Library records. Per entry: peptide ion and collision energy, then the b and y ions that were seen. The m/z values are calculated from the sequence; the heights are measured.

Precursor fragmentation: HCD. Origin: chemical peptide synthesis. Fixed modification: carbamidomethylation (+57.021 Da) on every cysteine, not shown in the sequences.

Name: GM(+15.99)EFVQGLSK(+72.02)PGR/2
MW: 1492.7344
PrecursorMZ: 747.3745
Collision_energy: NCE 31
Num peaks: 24
175.119 27 y1
205.064 42 b2
232.140 3 y2
329.193 100 y3
334.107 53 b3
365.216 1 y6++
457.756 1 y8++
481.175 26 b4
529.309 23 y4
580.244 17 b5
616.341 54 y5
660.319 1 b12++
708.302 2 b6
718.864 1 y12++
729.425 41 y6
765.324 1 b7
786.447 81 y7
878.408 2 b8
914.505 100 y8
965.440 2 b9
1013.574 48 y9
1160.642 21 y10
1165.556 1 b10
1289.685 12 y11

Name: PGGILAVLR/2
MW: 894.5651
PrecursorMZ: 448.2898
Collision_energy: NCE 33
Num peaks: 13
155.081 16 b2
175.119 18 y1
212.103 34 b3
288.203 5 y2
325.187 9 b4
387.271 5 y3
438.271 1 b5
458.309 25 y4
509.308 2 b6
571.393 49 y5
684.477 7 y6
741.498 31 y7
798.520 100 y8

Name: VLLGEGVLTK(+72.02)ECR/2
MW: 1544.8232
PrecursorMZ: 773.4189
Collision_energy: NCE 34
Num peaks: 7
175.119 53 y1
213.160 100 b2
326.244 7 b3
383.265 5 b4
569.329 5 b6
1034.530 24 y8
1220.594 35 y10

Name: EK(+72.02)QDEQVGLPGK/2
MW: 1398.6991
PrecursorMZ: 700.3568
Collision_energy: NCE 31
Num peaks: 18
147.113 17 y1
204.134 15 y2
301.187 100 y3
330.166 15 b2
414.271 5 y4
493.725 1 b8++
570.361 7 y6
573.251 10 b4
627.304 1 b11++
698.420 3 y7
702.294 1 b5
827.462 3 y8
830.353 1 b6
929.421 2 b7
942.489 12 y9
986.443 2 b8
1070.548 4 y10
1099.527 1 b9

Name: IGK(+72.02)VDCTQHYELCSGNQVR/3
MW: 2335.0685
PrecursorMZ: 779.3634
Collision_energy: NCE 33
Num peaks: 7
171.113 20 b2
175.119 47 y1
371.229 100 b3
470.297 9 b4
573.310 17 y5
660.342 34 y6
933.897 21 y15++

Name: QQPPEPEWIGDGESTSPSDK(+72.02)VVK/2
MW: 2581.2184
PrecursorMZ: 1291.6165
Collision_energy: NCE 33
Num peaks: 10
147.113 27 y1
246.181 36 y2
257.124 32 b2
354.177 25 b3
545.366 55 y4
844.477 59 y7
1119.589 35 y10
1163.558 100 y21++
1305.653 42 y12
1477.702 62 y14

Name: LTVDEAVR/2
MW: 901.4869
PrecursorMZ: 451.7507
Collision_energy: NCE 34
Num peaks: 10
175.119 39 y1
215.139 21 b2
274.187 4 y2
314.207 1 b3
345.224 19 y3
429.234 7 b4
474.267 56 y4
589.294 79 y5
688.362 100 y6
789.410 60 y7

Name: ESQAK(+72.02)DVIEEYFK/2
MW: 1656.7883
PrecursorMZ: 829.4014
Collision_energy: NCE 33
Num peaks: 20
147.113 22 y1
217.082 3 b2
294.181 40 y2
345.140 17 b3
416.178 13 b4
457.245 39 y3
586.287 44 y4
616.294 4 b5
621.816 3 y9++
657.335 3 y10++
715.330 49 y5
731.321 4 b6
828.414 56 y6
830.389 2 b7
927.482 40 y7
943.473 1 b8
1042.509 100 y8
1242.625 54 y9
1313.662 45 y10
1441.721 3 y11

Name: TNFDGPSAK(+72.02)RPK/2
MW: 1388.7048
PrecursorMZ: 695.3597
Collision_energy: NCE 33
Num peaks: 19
147.113 4 y1
216.098 76 b2
244.166 12 y2
363.166 6 b3
400.267 11 y3
428.256 14 y7++
456.767 41 y8++
478.193 7 b4
514.280 7 y9++
587.814 22 y10++
600.383 16 y4
644.836 5 y11++
671.420 14 y5
758.452 12 y6
855.505 43 y7
912.526 100 y8
1027.553 57 y9
1146.554 7 b10
1174.621 34 y10

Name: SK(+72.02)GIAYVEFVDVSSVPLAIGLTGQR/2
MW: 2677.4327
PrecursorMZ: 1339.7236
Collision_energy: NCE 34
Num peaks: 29
175.119 8 y1
288.155 18 b2
303.178 1 y2
345.177 32 b3
360.199 7 y3
458.261 10 b4
461.247 8 y4
529.298 7 b5
574.331 2 y5
631.352 27 y6
692.361 7 b6
744.436 11 y7
791.430 4 b7
815.473 9 y8
920.472 3 b8
928.557 2 y9
1025.610 100 y10
1067.541 3 b9
1124.679 12 y11
1166.609 2 b10
1211.711 18 y12
1281.636 1 b11
1298.743 45 y13
1397.811 27 y14
1512.838 35 y15
1611.906 17 y16
1758.975 14 y17
1888.017 12 y18
1987.086 7 y19